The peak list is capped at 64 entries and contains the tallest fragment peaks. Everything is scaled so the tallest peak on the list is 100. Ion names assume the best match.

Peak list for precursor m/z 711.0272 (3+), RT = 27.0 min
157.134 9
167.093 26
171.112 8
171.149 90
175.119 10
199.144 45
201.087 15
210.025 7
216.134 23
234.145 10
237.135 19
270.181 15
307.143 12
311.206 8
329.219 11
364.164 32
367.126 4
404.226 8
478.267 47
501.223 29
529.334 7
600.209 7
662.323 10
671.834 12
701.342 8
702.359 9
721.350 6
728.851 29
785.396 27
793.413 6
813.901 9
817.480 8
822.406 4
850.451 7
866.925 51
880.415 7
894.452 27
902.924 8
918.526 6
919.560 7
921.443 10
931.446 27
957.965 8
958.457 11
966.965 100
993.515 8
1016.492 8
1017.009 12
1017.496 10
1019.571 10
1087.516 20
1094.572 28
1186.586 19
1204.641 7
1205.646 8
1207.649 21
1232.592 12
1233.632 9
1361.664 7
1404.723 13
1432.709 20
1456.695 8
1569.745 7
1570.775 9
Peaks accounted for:
307.143  y2
501.223  y3
701.342  y5
671.834  y11^2
1456.695  y12
728.851  y12^2
785.396  y13^2
866.925  y14^2
931.446  y15^2
966.965  y16^2
1016.492  y17^2
199.144  b2
270.181  b3
957.965  y16-H2O^2
958.457  y16-NH3^2
171.149  a2
171.112  int VA
201.087  int AE
Best match: VVAEYLNGAVREESIH(cam)C(cam)K (0.70)
Precursor neutral mass: 2130.060 Da

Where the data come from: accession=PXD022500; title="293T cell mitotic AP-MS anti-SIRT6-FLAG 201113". The sample is from Homo sapiens. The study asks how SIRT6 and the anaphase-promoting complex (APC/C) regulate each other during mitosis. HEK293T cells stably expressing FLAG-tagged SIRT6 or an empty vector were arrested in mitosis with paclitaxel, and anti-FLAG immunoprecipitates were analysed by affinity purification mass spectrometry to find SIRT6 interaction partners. Conditions of this sample: strain: HEK293T; material: cells; treatment: paclitaxel (mitotic arrest); time: mitosis; medium: DMEM with 10% fetal bovine serum; extract: anti-FLAG immunoprecipitation, in-gel digest. The protease used was trypsin. Spectra were acquired by HCD fragmentation; the instrument was Q Exactive HF.